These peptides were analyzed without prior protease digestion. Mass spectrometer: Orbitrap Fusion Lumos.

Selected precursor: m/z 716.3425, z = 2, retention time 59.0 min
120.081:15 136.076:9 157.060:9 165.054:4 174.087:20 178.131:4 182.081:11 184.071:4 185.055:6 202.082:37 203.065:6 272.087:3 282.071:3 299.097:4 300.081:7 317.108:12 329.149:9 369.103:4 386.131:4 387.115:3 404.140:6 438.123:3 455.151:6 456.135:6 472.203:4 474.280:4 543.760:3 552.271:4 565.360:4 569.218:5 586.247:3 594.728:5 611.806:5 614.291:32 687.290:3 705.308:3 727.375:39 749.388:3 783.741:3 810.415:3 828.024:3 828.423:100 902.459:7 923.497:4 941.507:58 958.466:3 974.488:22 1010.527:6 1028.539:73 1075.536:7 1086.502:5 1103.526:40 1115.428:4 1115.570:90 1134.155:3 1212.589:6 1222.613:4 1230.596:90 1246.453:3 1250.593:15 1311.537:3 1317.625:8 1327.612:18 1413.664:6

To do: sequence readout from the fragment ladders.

The neutral mass is 1430.670 Da for the 2+ precursor at m/z 716.3425.

The y ladder begins at 19.018 (water plus a proton) and is read from the C-terminus:
y1 182.081: +163.063 = Y
y2 329.149: +147.068 = F
y4 614.291: +285.142 = a gap that fits E + R, or V + W (order open)
y5 727.375: +113.084 = L/I
y6 828.423: +101.048 = T
y7 941.507: +113.084 = L/I
y8 1028.539: +87.032 = S
y9 1115.570: +87.031 = S
y10 1230.596: +115.026 = D
y11 1317.625: +87.029 = S
How far from the last y ion to MH+? 114.05 = N

Reading the b ions from the N-terminus, with a proton (1.007) as the start:
b2 202.082: +201.075 = a gap that fits N + S (order open)
b3 317.108: +115.026 = D
b4 404.140: +87.032 = S
b 705.308: +301.168 = residues not identified by this step
b 974.488: +269.180 = a gap that fits L/I + R (order open)
b 1103.526: +129.038 = E
b 1250.593: +147.067 = F
(MH+ - H2O) less the final b ion: 163.07 = Y

b 974.488 plus y 614.291 differs from the neutral mass plus two protons by 156.09 = R

The peptide NSDSSLTLREFY is the match, with a theoretical mass of 1430.668 Da. The masses do not tell L from I, so that choice is not read from the ladders.

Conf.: 99%
Ions assigned: 828.42 is y6, 1230.60 is y10, 1115.57 is y9, 1028.54 is y8, 941.51 is y7, 1103.53 is b10, 727.38 is y5, 202.08 is b2, 614.29 is y4, 974.49 is b9, 174.09 is a2, 120.08 is imm F, 1250.59 is b11, 317.11 is b3, 182.08 is y1, 329.15 is y2, 136.08 is imm Y, 1317.63 is y11, 300.08 is b3-NH3, 1075.54 is a10, 203.07 is internal-SD, 1212.59 is y10-H2O, 185.06 is b2-NH3, 404.14 is b4, 1010.53 is y8-H2O, 1086.50 is b10-NH3, 299.10 is b3-H2O, 923.50 is y7-H2O, 184.07 is b2-H2O, 386.13 is b4-H2O, 552.27 is b10 2+, 543.76 is b10-NH3 2+, 687.29 is b7-H2O, 586.25 is b6-H2O, 705.31 is b7, 387.12 is b4-NH3, 810.42 is y6-H2O